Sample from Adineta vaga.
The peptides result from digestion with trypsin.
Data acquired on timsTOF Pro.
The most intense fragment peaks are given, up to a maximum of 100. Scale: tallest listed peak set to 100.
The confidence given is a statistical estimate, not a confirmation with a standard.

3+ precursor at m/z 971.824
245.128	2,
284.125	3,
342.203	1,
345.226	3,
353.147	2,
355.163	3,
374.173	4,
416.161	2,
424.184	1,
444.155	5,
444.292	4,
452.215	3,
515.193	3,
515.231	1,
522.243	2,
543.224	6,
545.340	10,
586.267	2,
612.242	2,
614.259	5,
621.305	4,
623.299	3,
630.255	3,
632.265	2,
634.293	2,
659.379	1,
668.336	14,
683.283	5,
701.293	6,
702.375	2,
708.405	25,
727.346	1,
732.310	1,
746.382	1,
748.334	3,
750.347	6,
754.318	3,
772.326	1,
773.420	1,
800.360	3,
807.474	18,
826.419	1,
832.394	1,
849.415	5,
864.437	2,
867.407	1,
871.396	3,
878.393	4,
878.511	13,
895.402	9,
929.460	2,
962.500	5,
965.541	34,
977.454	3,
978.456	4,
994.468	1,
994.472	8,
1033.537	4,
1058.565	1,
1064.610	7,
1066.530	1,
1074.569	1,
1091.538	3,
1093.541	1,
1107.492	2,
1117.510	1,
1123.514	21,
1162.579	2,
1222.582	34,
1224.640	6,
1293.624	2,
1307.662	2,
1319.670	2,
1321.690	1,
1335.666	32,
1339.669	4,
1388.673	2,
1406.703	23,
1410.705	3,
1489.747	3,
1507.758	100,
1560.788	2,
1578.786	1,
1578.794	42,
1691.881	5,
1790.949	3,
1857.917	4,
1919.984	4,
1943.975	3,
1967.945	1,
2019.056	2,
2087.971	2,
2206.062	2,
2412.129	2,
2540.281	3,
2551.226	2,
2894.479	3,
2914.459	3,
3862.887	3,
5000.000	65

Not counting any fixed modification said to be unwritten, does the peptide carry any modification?
Yes, record carbamidomethylation on C16.

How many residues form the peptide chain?
The peptide has 26 residues.

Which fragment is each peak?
[(345.226, "y3 +LGR"), (444.292, "y4 +V"), (545.340, "y5 +T"), (708.405, "y6 +Y"), (807.474, "y7 +V"), (878.511, "y8 +A"), (965.541, "y9 +S"), (1064.610, "y10 +V"), (1224.640, "y11 +C(+57.02)"), (1339.669, "y12 +D"), (1410.705, "y13 +A"), (1507.758, "y14 +P"), (1578.794, "y15 +A"), (1691.881, "y16 +I"), (1790.949, "y17 +V"), (1919.984, "y18 +E"), (2019.056, "y19 +V"), (2540.281, "y23"), (374.173, "b3 +LME"), (634.293, "b5 +PY"), (748.334, "b6 +N"), (895.402, "b7 +F"), (994.472, "b8 +V"), (1123.514, "b9 +E"), (1222.582, "b10 +V"), (1335.666, "b11 +I"), (1406.703, "b12 +A"), (2206.062, "b20"), (1489.747, "y14-H2O"), (1560.788, "y15-H2O"), (1074.569, "y20-H2O 2+"), (2551.226, "b23-H2O"), (867.407, "a7"), (1307.662, "a11"), (284.125, "PAD internal"), (342.203, "EVI internal"), (355.163, "APAD internal"), (444.155, "PADC(+57.02) internal"), (543.224, "PADC(+57.02)V internal"), (621.305, "PYNFV internal"), (630.255, "PADC(+57.02)VS internal"), (750.347, "PYNFVE internal")]

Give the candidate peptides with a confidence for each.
{"LMEPYNFVEVIAPADC(+57.02)VSAVYTVLGR": "secure, 99%"}

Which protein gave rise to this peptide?
116 kDa U5 small nuclear ribonucleoprotein component (EDS130_LOCUS27631, A0A814ZK52, Adineta ricciae), residues 855 to 880 (shared; other genes: 7).